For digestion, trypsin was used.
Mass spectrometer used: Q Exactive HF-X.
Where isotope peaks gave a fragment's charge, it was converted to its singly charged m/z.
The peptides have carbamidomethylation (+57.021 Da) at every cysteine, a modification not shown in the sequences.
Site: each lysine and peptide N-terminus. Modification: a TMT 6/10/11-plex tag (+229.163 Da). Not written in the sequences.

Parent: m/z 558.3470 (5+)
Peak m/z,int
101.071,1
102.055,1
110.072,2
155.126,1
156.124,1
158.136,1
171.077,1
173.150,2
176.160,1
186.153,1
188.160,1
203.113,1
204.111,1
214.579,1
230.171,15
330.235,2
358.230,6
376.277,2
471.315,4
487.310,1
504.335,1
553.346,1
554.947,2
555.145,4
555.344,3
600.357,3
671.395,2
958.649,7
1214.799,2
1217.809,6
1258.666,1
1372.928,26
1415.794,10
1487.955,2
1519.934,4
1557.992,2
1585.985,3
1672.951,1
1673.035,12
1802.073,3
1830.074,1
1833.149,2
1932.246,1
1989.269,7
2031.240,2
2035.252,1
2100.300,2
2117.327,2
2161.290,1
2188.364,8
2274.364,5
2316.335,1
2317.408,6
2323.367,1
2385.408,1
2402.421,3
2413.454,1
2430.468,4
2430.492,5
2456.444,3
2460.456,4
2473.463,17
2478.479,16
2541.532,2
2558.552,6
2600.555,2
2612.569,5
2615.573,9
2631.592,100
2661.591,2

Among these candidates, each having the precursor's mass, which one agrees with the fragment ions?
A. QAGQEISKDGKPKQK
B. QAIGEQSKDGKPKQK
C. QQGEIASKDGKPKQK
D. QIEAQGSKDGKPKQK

Select D (QIEAQGSKDGKPKQK). Matched b and y ions by option: 10 for A, 10 for B, 10 for C and 17 for D.

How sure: almost certain
Peak identities: 1372.93 (y(6)), 230.17 (cleaved tag), 1415.79 (b(9)), 2188.36 (y(12)), 958.65 (y(4)), 1989.27 (y(10)), 358.23 (b(1)), 2317.41 (y(13)), 2430.49 (y(14)), 555.15 (p-NH3^5 isotope), 471.32 (b(2)), 600.36 (b(3)), 1802.07 (a(11)), 555.34 (p-NH3^5 2nd isotope), 376.28 (y(1)), 554.95 (p-NH3^5), 2100.30 (y(11)-NH3), 2117.33 (y(11)), 671.40 (b(4)), 1487.96 (y(7)), 330.24 (a(1)), 487.31 (y(2)-NH3), 1830.07 (b(11)), 504.34 (y(2)), 102.06 (Imm-E), 101.07 (Imm-Q), 1932.25 (y(9)), 2413.45 (y(14)-NH3)